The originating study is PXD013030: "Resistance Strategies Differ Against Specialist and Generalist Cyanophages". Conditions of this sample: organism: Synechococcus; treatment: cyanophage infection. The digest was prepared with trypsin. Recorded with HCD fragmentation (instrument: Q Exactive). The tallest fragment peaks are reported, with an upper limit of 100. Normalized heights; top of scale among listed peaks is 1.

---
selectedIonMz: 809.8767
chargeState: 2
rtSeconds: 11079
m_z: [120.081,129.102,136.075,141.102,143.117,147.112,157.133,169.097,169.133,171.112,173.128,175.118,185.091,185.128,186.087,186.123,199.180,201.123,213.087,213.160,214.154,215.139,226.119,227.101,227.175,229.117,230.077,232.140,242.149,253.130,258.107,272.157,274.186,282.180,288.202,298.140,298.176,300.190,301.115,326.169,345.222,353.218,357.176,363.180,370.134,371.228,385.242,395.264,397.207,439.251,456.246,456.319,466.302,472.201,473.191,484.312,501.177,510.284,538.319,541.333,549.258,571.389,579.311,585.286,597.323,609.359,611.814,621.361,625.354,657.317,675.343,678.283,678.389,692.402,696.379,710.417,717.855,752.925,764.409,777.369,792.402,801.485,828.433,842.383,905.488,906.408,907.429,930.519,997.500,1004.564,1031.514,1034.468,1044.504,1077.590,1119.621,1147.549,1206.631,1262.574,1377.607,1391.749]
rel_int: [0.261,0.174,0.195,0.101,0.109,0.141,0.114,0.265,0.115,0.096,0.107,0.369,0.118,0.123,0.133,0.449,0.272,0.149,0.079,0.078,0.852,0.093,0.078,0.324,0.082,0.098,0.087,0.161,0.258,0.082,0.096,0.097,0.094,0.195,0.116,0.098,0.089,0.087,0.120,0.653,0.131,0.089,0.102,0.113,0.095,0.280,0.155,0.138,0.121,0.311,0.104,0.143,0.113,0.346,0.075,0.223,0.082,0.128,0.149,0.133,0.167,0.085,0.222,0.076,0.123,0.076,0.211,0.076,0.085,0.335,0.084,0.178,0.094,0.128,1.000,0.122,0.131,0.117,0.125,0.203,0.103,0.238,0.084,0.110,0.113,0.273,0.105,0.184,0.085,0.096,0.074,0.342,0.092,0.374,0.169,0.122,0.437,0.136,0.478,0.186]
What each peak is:
- y1 +R, 175.118
- y2 +G, 232.140
- y3 +M, 363.180
- y4 +W, 549.258
- y6 +VE, 777.369
- y7 +E, 906.408
- y8 +Q, 1034.468
- y9 +L, 1147.549
- y10 +D, 1262.574
- y11 +D, 1377.607
- b2 +(+57.02)-AI, 242.149
- b3 +D, 357.176
- b4 +D, 472.201
- b5 +L, 585.286
- b7 +QE, 842.383
- a2, 214.154
Interpretation: (+57.02)-AIDDLQEVEWMGR
Certainty: 0.65
Also possible: something unlisted, probability 0.35
Measured neutral mass: 1617.739 Da